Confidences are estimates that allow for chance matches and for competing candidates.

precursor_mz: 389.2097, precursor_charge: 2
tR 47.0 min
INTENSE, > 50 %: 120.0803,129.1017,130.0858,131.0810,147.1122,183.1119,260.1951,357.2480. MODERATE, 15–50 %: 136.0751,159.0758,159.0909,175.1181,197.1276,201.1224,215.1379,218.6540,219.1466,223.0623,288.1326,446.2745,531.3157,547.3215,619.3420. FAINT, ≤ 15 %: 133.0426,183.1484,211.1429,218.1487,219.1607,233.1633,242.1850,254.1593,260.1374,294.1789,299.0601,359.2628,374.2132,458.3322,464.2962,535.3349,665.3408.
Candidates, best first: {"SAFDPLK": 0.90}
Modified residues: none
Formula: C36H56N8O11
Monoisotopic mass: 776.4069 Da
Cleavages seen: 4 of 6
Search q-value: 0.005
From protein: TFG protein (Tfg, Q9Z1A1)
Termini: one end was not made by the enzyme
Order taken from the database: S1-A2, F3-D4
Peak annotations:
147.1122 y(1)
260.1951 y(2)
357.2480 y(3)
619.3420 y(5)
159.0758 b(2)
129.1017 y(1)-H2O
130.0858 y(1)-NH3
242.1850 y(2)-H2O
288.1326 b(3)-H2O
131.0810 a(2)
183.1484 int PL-CO
211.1429 int PL
120.0803 F immonium

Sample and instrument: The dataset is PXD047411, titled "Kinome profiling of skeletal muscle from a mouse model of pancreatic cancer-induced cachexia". Derived from Mus musculus. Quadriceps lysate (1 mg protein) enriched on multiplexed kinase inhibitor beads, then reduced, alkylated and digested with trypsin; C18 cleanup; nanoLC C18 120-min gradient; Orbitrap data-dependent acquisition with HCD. Experimental condition: strain: C57BL/6J; material: quadriceps muscle; extract: multiplexed kinase inhibitor bead enrichment. Digestion protease: trypsin. Instrument and fragmentation method: Q Exactive HF, HCD.